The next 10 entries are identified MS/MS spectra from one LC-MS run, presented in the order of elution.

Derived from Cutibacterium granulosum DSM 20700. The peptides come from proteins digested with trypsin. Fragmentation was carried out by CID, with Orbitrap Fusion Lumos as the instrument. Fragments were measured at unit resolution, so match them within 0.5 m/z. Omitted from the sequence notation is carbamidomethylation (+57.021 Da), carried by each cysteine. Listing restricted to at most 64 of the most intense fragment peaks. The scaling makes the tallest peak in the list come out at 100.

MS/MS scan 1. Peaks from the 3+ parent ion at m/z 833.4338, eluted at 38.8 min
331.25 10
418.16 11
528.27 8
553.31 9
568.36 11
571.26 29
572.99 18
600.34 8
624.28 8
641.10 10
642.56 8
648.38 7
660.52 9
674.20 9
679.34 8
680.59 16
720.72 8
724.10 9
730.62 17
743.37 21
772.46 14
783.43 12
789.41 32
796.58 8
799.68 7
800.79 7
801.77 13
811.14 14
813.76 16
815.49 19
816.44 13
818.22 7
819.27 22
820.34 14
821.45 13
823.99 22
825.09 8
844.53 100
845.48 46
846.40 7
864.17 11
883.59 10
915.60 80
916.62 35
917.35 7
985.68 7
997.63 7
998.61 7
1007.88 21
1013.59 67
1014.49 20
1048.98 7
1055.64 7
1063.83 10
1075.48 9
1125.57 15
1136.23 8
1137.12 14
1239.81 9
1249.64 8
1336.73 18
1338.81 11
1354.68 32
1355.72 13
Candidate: LLEEN(+0.98)GDKIPEDTKAPVTESIAK
Probability: 95%
Elemental formula: C108H180N26O41
Monoisotopic mass: 2497.2799 Da
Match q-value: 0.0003
Protein: Chaperone protein DnaK (dnaK, U1FCX6)
Order not shown by the fragments: L1-E4, G6-D7, K8-I9, P10-E11, T13-K14, P16-V17, T18-S20, I21-K23
Ion assignments: y(8) = 844.53, y(9) = 915.60, b(9) = 1013.59, y(8) iso1 = 845.48, y(9) iso1 = 916.62, b(12) = 1354.68, y(19)++ = 1007.88, y(14)++ = 743.37, b(9) iso1 = 1014.49, y(11)++ = 572.99, b(12)-H2O = 1336.73, b(7) = 772.46, b(12) iso1 = 1355.72, b(14)-H2O++ = 783.43, y(16)++ = 864.17, y(3) = 331.25, b(11) = 1239.81, b(5) = 600.34, y(19)-H2O++ = 998.61, y(6) = 648.38, a(9) = 985.68

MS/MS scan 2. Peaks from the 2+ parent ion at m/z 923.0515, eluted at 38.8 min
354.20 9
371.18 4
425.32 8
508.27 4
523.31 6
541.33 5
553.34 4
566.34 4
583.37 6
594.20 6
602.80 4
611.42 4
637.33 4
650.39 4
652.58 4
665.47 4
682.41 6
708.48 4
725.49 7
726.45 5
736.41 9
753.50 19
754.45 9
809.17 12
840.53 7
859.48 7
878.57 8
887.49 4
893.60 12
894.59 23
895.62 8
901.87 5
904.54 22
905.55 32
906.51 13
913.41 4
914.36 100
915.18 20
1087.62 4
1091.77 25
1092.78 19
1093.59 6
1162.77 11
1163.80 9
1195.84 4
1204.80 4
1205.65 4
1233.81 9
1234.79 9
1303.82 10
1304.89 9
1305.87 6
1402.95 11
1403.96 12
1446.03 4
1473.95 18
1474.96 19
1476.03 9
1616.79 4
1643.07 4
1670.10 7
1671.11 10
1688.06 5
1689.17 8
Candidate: RLVGNAAAPAPSVVVAPVR at M+1
Probability: 99%
Elemental formula: C82H142N26O22
Monoisotopic mass: 1843.0792 Da
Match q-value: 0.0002
Order not shown by the fragments: L2-N5, P9-V13, P17-R19
Ion assignments: y(11) = 1091.77, b(10)-NH3 = 904.54, y(11) iso1 = 1092.78, b(16) iso1 = 1474.96, b(8) = 753.50, b(16) = 1473.95, a(10) = 893.60, b(15) iso1 = 1403.96, b(15) = 1402.95, y(12) = 1162.77, b(14) = 1303.82, y(18)-NH3 = 1671.11, b(8) iso1 = 754.45, b(8)-NH3 = 736.41, y(12) iso1 = 1163.80, y(14) = 1304.89, y(13) = 1233.81, y(4)-NH3 = 425.32, a(8) = 725.49, b(5)-NH3 = 523.31, y(14) iso1 = 1305.87, b(7) = 682.41, a(6) = 583.37, y(18) = 1688.06, y(5) = 541.33, b(7)-NH3 = 665.47, a(16) = 1446.03, y(3) = 371.18, b(13) = 1204.80, b(6) = 611.42, b(12)-H2O = 1087.62, b(13) iso1 = 1205.65

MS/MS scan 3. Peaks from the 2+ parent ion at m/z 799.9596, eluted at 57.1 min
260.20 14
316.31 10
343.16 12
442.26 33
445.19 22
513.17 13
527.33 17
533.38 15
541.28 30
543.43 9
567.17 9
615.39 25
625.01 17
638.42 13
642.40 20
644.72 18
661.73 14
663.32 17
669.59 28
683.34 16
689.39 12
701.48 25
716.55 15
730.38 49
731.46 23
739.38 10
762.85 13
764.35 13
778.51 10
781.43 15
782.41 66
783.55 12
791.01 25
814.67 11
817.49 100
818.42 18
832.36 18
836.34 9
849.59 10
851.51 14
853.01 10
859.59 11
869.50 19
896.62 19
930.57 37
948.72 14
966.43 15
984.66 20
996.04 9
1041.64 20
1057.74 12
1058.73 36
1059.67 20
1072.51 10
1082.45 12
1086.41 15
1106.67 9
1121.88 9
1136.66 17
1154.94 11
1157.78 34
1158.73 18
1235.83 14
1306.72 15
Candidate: VVSGVVQLSN(+0.98)GLGQLK
Probability: 99%
Elemental formula: C70H123N19O23
Monoisotopic mass: 1597.9039 Da
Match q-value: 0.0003
Protein: Membrane protein (H641_01478, U1FG04)
Order not shown by the fragments: V1-G4, G13-Q14, L15-K16
Ion assignments: y(8) = 817.49, b(8) = 782.41, y(7) = 730.38, y(9) = 930.57, y(10) = 1058.73, y(11) = 1157.78, b(5) = 442.26, b(6) = 541.28, b(7) = 669.59, y(6) = 615.39, prec-H2O++ = 791.01, y(7) iso1 = 731.46, y(4) = 445.19, b(10) = 984.66, y(10) iso1 = 1059.67, b(11) = 1041.64, b(9) = 869.50, y(8) iso1 = 818.42, y(11) iso1 = 1158.73, b(12)-H2O = 1136.66, b(9)-H2O = 851.51, y(2) = 260.20, b(4) = 343.16, b(8) iso1 = 783.55

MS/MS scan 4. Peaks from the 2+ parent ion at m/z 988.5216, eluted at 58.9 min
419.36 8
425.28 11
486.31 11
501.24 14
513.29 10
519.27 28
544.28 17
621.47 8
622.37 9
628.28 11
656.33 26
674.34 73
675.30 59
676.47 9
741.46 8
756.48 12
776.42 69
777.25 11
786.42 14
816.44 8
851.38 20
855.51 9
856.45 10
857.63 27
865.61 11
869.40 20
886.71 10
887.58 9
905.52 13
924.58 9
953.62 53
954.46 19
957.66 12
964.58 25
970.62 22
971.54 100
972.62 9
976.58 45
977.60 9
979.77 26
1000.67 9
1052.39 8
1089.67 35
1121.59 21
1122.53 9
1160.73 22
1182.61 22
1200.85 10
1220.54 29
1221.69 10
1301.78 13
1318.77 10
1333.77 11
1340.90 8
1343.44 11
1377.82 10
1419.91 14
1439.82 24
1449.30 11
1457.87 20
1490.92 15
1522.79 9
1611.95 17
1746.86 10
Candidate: TVGEVATGTALSITGVTAN(+0.98)GR
Probability: 85%
Elemental formula: C82H142N24O32
Monoisotopic mass: 1975.0222 Da
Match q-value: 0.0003
Order not shown by the fragments: T1-V5, G8-T9, S12-I13, G15-V16, T17-R21
Ion assignments: y(8) = 776.42, y(10) = 976.58, y(11) = 1089.67, y(5) = 519.27, prec-H2O++ = 979.77, b(16)-H2O = 1439.82, y(12) = 1160.73, b(13)-H2O = 1182.61, b(16) = 1457.87, b(18)-H2O = 1611.95, y(16) = 1490.92, y(15) = 1419.91, b(14) = 1301.78, b(5) = 486.31, y(8) iso1 = 777.25, b(13) = 1200.85, y(14) = 1318.77, y(10) iso1 = 977.60, b(11) = 1000.67, b(9) = 816.44

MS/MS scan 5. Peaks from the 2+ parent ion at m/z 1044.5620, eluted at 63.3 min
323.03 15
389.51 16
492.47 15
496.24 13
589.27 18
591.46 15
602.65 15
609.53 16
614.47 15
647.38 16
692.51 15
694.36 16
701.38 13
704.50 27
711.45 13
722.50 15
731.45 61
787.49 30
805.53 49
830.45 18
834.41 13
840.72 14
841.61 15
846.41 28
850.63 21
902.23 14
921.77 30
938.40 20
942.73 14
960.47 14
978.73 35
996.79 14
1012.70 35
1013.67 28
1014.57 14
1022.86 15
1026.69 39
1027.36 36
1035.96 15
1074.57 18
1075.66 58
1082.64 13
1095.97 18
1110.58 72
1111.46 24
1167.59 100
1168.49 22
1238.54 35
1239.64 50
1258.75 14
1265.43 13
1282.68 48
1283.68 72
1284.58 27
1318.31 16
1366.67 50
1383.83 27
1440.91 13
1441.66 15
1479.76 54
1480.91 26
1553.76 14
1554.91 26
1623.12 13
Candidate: VLAIHLGTPPTSFTWQYR at M+1
Probability: 90%
Elemental formula: C99H147N25O25
Monoisotopic mass: 2086.1000 Da
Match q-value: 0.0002
Order not shown by the fragments: V1-H5, P9-R18
Ion assignments: b(8) = 805.53, y(10) = 1282.68, b(8)-H2O = 787.49, b(7) = 704.50, y(11) = 1383.83, b(6) = 647.38, y(11)++ = 692.51, y(13) = 1553.76, y(12) = 1440.91, b(11)-H2O = 1082.64

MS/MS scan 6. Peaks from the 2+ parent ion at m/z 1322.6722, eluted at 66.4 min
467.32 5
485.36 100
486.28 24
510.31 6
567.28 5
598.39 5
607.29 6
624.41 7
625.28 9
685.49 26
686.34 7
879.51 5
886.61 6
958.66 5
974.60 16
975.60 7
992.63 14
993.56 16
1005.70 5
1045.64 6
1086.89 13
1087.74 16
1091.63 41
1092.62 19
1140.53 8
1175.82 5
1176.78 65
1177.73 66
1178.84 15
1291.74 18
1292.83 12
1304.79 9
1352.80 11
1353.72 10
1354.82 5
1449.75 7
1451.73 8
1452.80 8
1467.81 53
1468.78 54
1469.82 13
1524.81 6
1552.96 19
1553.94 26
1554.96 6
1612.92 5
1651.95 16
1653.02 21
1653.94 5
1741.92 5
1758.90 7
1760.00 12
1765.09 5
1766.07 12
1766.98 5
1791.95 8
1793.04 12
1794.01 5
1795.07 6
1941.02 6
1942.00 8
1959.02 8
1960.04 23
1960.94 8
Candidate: MHVAAGGPGTIVTCN(+0.98)GSFSISIPLAGK at M+1
Probability: 90%
Elemental formula: C115H187N31O36S2
Monoisotopic mass: 2642.3196 Da
Order not shown by the fragments: M1-A5, P8-T10, S17-F18, S19-I20, P23-K27
Ion assignments: y(5) = 485.36, y(12) = 1176.78, b(15) iso1 = 1468.78, b(15) = 1467.81, b(12) = 1091.63, y(7) = 685.49, y(5) iso1 = 486.28, b(12) iso1 = 1092.62, y(15) = 1552.96, y(13) = 1291.74, y(16) = 1651.95, b(11)-H2O = 974.60, b(11) = 992.63, y(13) iso1 = 1292.83, b(14) = 1352.80, b(14) iso1 = 1353.72, b(20) = 1959.02, y(14) = 1451.73, y(14) iso1 = 1452.80, b(18) = 1758.90, b(7) = 624.41, y(7) iso1 = 686.34, b(15)-H2O = 1449.75, b(16) = 1524.81, b(20)-H2O = 1941.02, b(5) = 510.31, b(6) = 567.28, y(17) = 1765.09, b(10) = 879.51, y(5)-H2O = 467.32, b(18)-NH3 = 1741.92, y(6) = 598.39

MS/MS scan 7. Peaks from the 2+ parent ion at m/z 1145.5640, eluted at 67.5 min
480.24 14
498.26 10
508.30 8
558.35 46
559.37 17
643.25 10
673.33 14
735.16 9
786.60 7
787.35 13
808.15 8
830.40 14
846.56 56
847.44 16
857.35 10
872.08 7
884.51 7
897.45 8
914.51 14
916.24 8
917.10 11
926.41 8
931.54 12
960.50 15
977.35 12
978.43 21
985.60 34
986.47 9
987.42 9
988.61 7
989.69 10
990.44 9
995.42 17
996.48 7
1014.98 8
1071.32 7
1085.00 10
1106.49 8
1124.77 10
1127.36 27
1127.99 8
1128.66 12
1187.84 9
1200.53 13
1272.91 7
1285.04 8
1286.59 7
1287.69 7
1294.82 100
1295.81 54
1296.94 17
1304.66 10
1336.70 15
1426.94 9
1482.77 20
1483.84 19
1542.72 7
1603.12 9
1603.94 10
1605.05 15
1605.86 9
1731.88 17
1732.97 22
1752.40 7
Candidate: EPAMSYQGMPLVAQLDPGVSAK at M+1
Probability: 90%
Elemental formula: C100H161N25O32S2
Monoisotopic mass: 2288.1181 Da
Protein: Lipoprotein (H641_06348, U1GHB6)
Order not shown by the fragments: E1-Q7, G8-M9, P10-V12, P17-K22
Ion assignments: y(13) = 1294.82, y(13) iso1 = 1295.81, y(6) = 558.35, y(10) = 985.60, b(16) iso1 = 1732.97, b(9)-NH3 = 978.43, y(15) = 1482.77, y(15) iso1 = 1483.84, b(9) = 995.42, y(6) iso1 = 559.37, b(16) = 1731.88, y(9) = 914.51, y(7) = 673.33, b(9)-H2O = 977.35, b(12) = 1304.66, b(5)-H2O = 498.26, y(10) iso1 = 986.47, y(9)-NH3 = 897.45, y(8) = 786.60, b(12)-H2O = 1286.59

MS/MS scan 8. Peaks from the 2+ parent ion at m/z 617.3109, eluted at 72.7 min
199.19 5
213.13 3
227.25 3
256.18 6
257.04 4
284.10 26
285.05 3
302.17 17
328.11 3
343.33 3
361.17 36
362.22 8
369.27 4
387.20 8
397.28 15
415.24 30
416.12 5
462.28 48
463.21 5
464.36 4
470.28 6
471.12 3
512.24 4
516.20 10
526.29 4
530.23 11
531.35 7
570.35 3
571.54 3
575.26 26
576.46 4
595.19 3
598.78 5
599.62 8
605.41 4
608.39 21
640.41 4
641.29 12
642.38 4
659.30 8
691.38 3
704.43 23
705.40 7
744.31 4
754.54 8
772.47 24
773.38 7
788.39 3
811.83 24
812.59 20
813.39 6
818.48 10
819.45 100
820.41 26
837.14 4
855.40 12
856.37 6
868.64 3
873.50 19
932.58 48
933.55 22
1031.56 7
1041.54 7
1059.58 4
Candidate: N(+0.98)SVLDELTWR
Probability: 99%
Elemental formula: C54H84N14O19
Monoisotopic mass: 1232.6037 Da
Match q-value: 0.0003
Protein: Tyrosine--tRNA ligase (tyrS, U1F7P7)
Order not shown by the fragments: N1-S2
Ion assignments: y(6) = 819.45, y(7) = 932.58, y(3) = 462.28, y(2) = 361.17, b(4) = 415.24, y(6) iso1 = 820.41, b(3)-H2O = 284.10, y(4) = 575.26, b(7) = 772.47, y(5) = 704.43, y(7) iso1 = 933.55, prec-H2O++ = 608.39, b(8) = 873.50, b(3) = 302.17, b(4)-H2O = 397.28, b(6)-H2O = 641.29, b(8)-H2O = 855.40, b(5) = 530.23, y(8)++ = 516.20, b(6) = 659.30, a(4) = 387.20, y(2) iso1 = 362.22, b(7) iso1 = 773.38, y(5) iso1 = 705.40, b(9)-H2O = 1041.54, y(3) iso1 = 463.21, b(4) iso1 = 416.12, b(9) = 1059.58, b(5)-H2O = 512.24, y(4) iso1 = 576.46

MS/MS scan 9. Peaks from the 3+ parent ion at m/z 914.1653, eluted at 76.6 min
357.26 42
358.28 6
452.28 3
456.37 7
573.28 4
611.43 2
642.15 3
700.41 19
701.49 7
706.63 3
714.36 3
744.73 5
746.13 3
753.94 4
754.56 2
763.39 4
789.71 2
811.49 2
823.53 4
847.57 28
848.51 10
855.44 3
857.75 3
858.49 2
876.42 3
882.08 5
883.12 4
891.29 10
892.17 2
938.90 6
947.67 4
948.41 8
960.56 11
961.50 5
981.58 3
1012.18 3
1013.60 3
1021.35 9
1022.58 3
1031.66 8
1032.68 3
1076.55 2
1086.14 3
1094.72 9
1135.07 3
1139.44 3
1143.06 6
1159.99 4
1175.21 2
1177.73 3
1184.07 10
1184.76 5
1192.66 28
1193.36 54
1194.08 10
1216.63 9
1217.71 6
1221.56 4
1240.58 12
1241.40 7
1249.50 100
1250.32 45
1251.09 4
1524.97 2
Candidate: ELRPDGSILLDTTLGQAIFN(+0.98)EVLPK
Probability: 95%
Elemental formula: C123H202N30O40
Monoisotopic mass: 2739.4695 Da
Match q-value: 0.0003
Protein: DNA-directed RNA polymerase subunit beta' (rpoC, A0A9X5LVD1)
Order not shown by the fragments: E1-D5, G6-L9, D11-T13, G15-Q16, N20-E21, L23-K25
Ion assignments: b(23)++ or y(23)++ = 1249.50, y(3) = 357.26, b(22)++ or b(11)-NH3 = 1192.66, y(7) = 847.57, y(6) = 700.41, y(8) = 960.56, b(22)-H2O++ or b(22)-NH3++ = 1184.07, b(17)++ = 891.29, y(7) iso1 = 848.51, y(11) = 1216.63, b(19)++ = 1021.35, b(10) = 1094.72, y(9) = 1031.66, y(6) iso1 = 701.49, y(4) = 456.37, y(3) iso1 = 358.28, b(21)++ = 1143.06, y(11) iso1 = 1217.71, y(8) iso1 = 961.50, b(18)++ = 947.67, b(14)-H2O++ = 753.94, b(16)++ = 855.44, b(9) = 981.58, y(9) iso1 = 1032.68, y(9)-H2O = 1013.60, b(13)++ = 706.63, b(10)-H2O = 1076.55, b(14) = 1524.97, b(5) = 611.43

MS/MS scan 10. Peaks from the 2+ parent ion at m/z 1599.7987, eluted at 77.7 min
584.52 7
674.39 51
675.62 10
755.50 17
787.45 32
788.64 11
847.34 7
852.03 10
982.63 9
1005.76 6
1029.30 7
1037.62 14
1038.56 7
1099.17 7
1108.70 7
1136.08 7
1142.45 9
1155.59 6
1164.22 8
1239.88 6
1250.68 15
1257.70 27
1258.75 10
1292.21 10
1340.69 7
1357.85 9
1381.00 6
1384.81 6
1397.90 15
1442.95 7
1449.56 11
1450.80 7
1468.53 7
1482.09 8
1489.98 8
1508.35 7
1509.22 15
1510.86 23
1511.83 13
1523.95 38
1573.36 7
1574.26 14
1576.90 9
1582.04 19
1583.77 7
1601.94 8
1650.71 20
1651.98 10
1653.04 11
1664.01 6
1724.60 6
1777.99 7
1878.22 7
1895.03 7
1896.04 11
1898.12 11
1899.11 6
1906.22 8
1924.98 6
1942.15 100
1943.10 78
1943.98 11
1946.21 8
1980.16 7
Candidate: AATAGMPVLGICN(+0.98)GFQVLCEAHLLPGTLMR
Probability: 90%
Elemental formula: C139H228N38O40S4
Monoisotopic mass: 3197.5858 Da
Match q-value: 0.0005
Protein: Phosphoribosylformylglycinamidine synthase subunit PurQ (purQ, U1GIJ7)
Order not shown by the fragments: A1-A4, G5-V8, L9-I11, G14-V17, C19-E20, H22-L23, P25-R30
Ion assignments: y(17) = 1942.15, y(17) iso1 = 1943.10, y(6) = 674.39, y(7) = 787.45, b(13) = 1257.70, y(13) = 1510.86, y(22)++ = 1250.68, y(12) = 1397.90, y(9) = 1037.62, y(13) iso1 = 1511.83, y(7) iso1 = 788.64, b(13) iso1 = 1258.75, b(12) = 1142.45, b(11) = 982.63, y(9) iso1 = 1038.56, y(18)++ = 1029.30, y(26)++ = 1442.95, y(10) = 1108.70, y(17)-NH3 = 1924.98